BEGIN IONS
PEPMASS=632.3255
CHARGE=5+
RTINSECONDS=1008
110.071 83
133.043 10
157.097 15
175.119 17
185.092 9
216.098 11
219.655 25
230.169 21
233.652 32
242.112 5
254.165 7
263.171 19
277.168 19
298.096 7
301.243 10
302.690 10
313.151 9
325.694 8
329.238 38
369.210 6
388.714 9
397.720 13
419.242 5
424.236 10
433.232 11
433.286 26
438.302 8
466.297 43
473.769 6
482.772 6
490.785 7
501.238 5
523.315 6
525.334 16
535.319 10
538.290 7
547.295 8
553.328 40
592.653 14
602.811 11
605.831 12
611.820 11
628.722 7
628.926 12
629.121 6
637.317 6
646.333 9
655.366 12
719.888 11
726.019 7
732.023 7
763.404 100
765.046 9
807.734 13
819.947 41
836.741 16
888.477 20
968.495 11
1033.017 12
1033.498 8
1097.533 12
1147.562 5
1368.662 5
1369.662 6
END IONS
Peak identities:
175.119 y1
490.785 y6^2+
605.831 y8^2+
655.366 y9^2+
719.888 y10^2+
763.404 y11^2+
819.947 y12^2+
888.477 y13^2+
592.653 y13^3+
968.495 y14^2+
1033.017 y15^2+
1097.533 y16^2+
732.023 y16^3+
765.046 y17^3+
807.734 y19^3+
836.741 y20^3+
329.238 b1
466.297 b2
233.652 b2^2+
553.328 b3
277.168 b3^2+
325.694 b4^2+
369.210 b5^2+
397.720 b6^2+
482.772 b8^2+
547.295 b9^2+
611.820 b10^2+
535.319 b3-H2O
388.714 b6-H2O^2+
424.236 b7-H2O^2+
473.769 b8-H2O^2+
538.290 b9-H2O^2+
602.811 b10-H2O^2+
301.243 a1
438.302 a2
525.334 a3
628.722 precursor-H2O^5+
157.097 internal SP-CO
185.092 internal SP
216.098 internal SGA
242.112 internal PSG
298.096 internal C(+57.02)H
313.151 internal PSGA
110.071 immonium H
133.043 immonium C(cam)
230.169 cleaved tag
628.926 precursor-H2O^5+ 13C
629.121 precursor-H2O^5+ 13C2
Leading candidate: (+229.16)-VHSPSGAVEEC(+57.02)HISEVTEDK(+229.16)YAVR
Assignment confidence: 99%
PTMs: a TMT 6/10/11-plex tag on the N-terminus, carbamidomethylation on C11 and a TMT 6/10/11-plex tag on K20
Formula: C130[13C]8H219N35[15N]2O45S
Share of listed intensity explained: 84%
Backbone bonds with an ion: 18 of 23
Source protein: Filamin (Q90WF1)
Observed mass: 3156.591 Da

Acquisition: The sample comes from Gallus gallus. The study examines how reticuloendotheliosis virus infection changes the proteome of the chicken bursa of Fabricius over time. Uninfected control chickens were compared with chickens 7, 14, 21 and 28 days after intraperitoneal infection, three chickens per group, using TMT labelling with all groups pooled in each multiplexed set. The sample: strain: specific-pathogen-free chicken; material: bursa of Fabricius; fraction: 5. Protease: trypsin. The peptide ions were fragmented by HCD; the mass spectrometer was Q Exactive Plus.